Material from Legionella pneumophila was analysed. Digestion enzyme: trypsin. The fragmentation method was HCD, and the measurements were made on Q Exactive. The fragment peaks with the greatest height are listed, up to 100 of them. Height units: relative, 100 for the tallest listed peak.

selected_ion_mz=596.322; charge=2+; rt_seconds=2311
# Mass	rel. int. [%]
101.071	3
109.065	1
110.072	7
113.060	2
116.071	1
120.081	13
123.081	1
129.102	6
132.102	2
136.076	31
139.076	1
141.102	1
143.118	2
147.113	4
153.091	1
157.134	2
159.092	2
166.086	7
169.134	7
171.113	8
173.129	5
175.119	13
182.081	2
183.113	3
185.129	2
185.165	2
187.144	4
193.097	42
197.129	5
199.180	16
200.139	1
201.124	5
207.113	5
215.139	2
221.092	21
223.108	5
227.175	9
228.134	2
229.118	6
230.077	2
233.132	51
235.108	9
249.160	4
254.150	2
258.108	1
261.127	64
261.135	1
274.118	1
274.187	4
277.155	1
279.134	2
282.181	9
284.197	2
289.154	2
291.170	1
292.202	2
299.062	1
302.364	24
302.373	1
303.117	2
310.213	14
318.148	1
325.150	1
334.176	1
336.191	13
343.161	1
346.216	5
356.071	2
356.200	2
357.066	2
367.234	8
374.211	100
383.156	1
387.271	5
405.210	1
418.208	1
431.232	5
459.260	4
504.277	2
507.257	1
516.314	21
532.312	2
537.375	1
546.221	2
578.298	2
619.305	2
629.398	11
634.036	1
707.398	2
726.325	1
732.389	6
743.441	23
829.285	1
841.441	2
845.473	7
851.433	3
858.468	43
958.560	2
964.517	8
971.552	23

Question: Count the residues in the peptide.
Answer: 10 residues in total.

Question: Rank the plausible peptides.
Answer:
* GYLDNLELVR (almost certain, 99%)

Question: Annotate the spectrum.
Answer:
858.468: y7+
193.097: a2+
136.076: imm(Y)
743.441: y6+
971.552: y8+
221.092: b2+
516.314: y4+
175.119: y1+
629.398: y5+
387.271: y3+
274.187: y2+
841.441: y7-NH3+
546.221: b5-NH3+
343.161: LDN internal
334.176: b3+